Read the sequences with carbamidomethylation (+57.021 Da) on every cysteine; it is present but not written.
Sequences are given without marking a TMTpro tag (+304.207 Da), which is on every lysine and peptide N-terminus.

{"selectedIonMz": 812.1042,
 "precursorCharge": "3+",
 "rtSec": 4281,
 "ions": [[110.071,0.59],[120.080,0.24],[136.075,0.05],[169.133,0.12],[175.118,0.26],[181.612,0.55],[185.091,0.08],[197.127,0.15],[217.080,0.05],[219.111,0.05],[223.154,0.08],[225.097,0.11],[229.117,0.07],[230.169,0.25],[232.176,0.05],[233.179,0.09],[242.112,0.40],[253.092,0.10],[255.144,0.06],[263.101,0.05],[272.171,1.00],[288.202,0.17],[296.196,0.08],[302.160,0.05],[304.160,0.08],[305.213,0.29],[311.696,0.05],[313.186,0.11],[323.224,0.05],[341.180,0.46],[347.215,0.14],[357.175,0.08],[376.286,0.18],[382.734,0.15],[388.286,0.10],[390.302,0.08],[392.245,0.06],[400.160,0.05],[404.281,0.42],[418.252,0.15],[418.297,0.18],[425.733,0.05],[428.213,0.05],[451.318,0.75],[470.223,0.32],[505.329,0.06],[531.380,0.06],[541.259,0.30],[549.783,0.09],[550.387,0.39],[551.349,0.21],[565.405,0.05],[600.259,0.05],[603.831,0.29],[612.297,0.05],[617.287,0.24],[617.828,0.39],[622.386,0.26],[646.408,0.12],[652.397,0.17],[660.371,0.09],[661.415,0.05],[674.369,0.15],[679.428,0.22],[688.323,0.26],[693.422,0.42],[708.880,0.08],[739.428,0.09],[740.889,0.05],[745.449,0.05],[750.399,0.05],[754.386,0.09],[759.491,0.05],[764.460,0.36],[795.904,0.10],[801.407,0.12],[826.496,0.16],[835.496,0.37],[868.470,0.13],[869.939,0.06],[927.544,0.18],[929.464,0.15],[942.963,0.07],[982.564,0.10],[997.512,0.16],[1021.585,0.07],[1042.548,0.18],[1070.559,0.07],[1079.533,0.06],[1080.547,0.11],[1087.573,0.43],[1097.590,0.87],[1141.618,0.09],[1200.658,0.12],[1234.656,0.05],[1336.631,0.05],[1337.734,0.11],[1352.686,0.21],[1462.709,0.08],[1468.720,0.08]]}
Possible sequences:
- VFAAAAFDHICTFEVK - 0.99
Mods: only the fixed ones | Molecular formula: C101[13C]14H174N22[15N]4O29S | Monoisotopic mass: 2433.3012 Da | Mass error: -4.3 ppm | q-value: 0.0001 | Protein match: EPM2A-interacting protein 1 (EPM2AIP1, Q7L775) | Position in protein: 403-418 | Organism: Homo sapiens | Observed mass: 2433.291 Da | Stretches of unproven order: none
Ions assigned: 451.32 (y1), 550.39 (y2), 679.43 (y3), 826.50 (y4), 927.54 (y5), 1087.57 (y6), 1200.66 (y7), 404.28 (b1), 551.35 (b2), 622.39 (b3), 693.42 (b4), 764.46 (b5), 835.50 (b6), 982.56 (b7), 1097.59 (b8), 1234.66 (b9), 617.83 (b9 2+), 674.37 (b10 2+), 754.39 (b11 2+), 942.96 (b14 2+), 661.42 (y3-H2O), 795.90 (b12-H2O 2+), 376.29 (a1), 219.11 (internal FA), 225.10 (internal DH-CO), 229.12 (internal EV), 253.09 (internal DH), 263.10 (internal FD), 400.16 (internal FDH), 110.07 (immonium H), 120.08 (immonium F), 305.21 (whole tag)

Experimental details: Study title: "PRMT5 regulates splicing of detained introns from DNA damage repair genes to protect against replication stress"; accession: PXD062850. Species: Homo sapiens. The sample: material: Merkel cell carcinoma cells. Protein digestion was performed with trypsin. MS instrument: Orbitrap Eclipse | fragmentation: HCD.